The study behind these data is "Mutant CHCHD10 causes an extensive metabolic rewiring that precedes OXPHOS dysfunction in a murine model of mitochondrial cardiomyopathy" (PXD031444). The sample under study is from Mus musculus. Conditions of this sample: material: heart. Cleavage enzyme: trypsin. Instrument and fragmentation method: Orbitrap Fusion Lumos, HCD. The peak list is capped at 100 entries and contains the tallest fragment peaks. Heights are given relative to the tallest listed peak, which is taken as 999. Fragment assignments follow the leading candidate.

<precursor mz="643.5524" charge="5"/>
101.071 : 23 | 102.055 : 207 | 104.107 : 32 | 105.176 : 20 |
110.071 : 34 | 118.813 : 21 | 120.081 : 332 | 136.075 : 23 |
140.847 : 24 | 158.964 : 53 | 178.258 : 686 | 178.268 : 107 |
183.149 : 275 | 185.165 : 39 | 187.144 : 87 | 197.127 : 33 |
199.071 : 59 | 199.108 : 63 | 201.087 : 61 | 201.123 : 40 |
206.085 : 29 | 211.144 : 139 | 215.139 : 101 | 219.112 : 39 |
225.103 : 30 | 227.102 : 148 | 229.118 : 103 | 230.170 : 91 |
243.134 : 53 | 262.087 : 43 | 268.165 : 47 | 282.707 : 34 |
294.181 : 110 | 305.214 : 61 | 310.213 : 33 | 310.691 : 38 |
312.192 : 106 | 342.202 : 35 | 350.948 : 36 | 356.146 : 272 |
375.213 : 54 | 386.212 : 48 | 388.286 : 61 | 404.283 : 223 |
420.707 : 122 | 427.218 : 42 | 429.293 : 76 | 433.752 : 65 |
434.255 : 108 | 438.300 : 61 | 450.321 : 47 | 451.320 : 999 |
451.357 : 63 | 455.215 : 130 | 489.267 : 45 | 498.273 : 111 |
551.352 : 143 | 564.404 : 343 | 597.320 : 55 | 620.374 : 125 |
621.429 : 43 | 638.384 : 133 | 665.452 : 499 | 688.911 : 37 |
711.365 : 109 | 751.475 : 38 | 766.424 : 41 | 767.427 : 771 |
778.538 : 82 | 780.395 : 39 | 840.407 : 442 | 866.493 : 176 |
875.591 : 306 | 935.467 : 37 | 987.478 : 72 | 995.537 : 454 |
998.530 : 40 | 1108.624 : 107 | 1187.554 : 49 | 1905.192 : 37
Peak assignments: y1 +K[TMTpro] 451.320; y2 +L 564.404; y2++ 282.707; y3 +T 665.452; y4 +I 778.538; y5 +P 875.591; y5++ 438.300; b1 +[TMTpro]-V 404.283; b2 +F 551.352; b3 +S 638.384; b4 +E 767.427; b5 +V 866.493; b6 +E 995.537; b7 +L 1108.624; y5-H2O++ 429.293; b3-H2O 620.374; int(PI-CO) 183.149; int(IT-CO) 187.144; int(VP) 197.127; int(PE-CO) 199.108; int(EV-CO) 201.123; int(PI) 211.144; int(IT) 215.139; int(PE) 227.102; int(EV) 229.118; int(EL) 243.134; int(NM[Oxidation]) 262.087; int(PIT-H2O) 294.181; int(VPI) 310.213; int(PIT) 312.192; int(VEL) 342.202; int(PEE) 356.146; int(PEEV) 455.215; imm Q 101.071; imm E 102.055; imm F 120.081; tag ion 305.214
Putative peptide: [TMTpro]-VFSEVELVSNNM[Oxidation]QSPEEVPITLK[TMTpro] (prob. 99%)
Modifications: a TMTpro tag on the N-terminus, oxidation on M12 and a TMTpro tag on K23 | Chemical formula: C130[13C]14H235N29[15N]4O46S | Calculated mass: 3212.7136 Da | Error: +3.7 ppm | Matched intensity: 68% | Backbone bonds with an ion: 12 of 22 | Protein: Dipeptidase 1 (Dpep1, P31428) | Stretches of unproven order: V8-V18